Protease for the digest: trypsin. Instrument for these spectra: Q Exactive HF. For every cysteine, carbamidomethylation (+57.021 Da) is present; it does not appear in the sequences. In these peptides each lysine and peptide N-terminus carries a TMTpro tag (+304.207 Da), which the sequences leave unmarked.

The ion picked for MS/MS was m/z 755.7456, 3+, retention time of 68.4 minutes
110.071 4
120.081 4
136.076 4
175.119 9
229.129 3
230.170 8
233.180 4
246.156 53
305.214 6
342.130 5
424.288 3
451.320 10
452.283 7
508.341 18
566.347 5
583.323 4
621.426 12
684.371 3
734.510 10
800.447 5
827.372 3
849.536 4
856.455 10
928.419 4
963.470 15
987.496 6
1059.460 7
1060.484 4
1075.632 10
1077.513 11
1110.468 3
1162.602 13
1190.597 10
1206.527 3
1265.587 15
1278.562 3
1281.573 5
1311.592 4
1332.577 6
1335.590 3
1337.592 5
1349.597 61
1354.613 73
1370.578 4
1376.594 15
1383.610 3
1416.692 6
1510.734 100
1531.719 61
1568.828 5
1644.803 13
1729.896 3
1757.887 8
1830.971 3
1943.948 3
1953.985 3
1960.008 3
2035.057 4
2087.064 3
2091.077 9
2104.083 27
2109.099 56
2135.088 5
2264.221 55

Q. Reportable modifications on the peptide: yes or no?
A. Yes, the following: deamidation on N5.

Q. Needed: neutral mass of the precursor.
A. 2264.215 Da, calculated as (m/z − 1.00728) × 3.

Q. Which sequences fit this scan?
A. EEREN[Deamidated]NLPEDILGK (probable, 90%)

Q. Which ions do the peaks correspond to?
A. b10 (1531.719), y2 (508.341), b5 (963.470), a7 (1162.602), b11 (1644.803), y3 (621.426), b6 (1077.513), y7 (1075.632), y1 (451.320), b7 (1190.597), y4 (734.510), b12 (1757.887), b9 (1416.692), intact tag (305.214), internal-PED (342.130), y5 (849.536), b6-NH3 (1060.484), a12 (1729.896)

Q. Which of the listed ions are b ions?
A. b5, b6, b7, b9, b10, b11 and b12.

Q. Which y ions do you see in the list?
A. y1, y2, y3, y4, y5 and y7.

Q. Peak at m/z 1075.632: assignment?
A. The signal at m/z 1075.632 is annotated y7: the last 7 residues (PEDILGK), charge 1+.

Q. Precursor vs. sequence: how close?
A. From the calculated m/z, 755.7455, an error of +0.2 ppm follows.